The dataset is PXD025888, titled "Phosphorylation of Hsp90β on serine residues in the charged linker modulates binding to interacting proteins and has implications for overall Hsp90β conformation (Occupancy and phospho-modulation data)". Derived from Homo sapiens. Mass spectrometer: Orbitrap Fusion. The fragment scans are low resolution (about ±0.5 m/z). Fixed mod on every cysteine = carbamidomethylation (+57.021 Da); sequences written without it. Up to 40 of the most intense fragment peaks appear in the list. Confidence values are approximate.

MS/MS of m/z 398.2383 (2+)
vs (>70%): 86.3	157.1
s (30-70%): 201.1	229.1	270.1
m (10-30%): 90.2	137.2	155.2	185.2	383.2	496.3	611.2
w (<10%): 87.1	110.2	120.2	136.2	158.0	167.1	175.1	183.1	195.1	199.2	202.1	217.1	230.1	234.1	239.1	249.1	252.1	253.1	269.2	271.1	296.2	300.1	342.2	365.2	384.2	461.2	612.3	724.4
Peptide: ALDLLDK(+8)
Assignment confidence: secure
Calculated monoisotopic mass: 794.4629 Da; Error: -1.1 ppm; Share of listed intensity explained: 68%; Bonds covered: 6 of 6; Measured neutral mass: 794.462 Da; Residues whose order the peaks leave open: none
Marked peaks: 86.3 (immonium L/I), 137.2 (y1-H2O), 155.2 (y1), 157.1 (a2), 167.1 (b2-H2O), 185.2 (b2), 252.1 (y2-H2O), 270.1 (y2), 300.1 (b3), 365.2 (y3-H2O), 383.2 (y3), 384.2 (y3 iso1), 496.3 (y4), 611.2 (y5), 612.3 (y5 iso1), 724.4 (y6)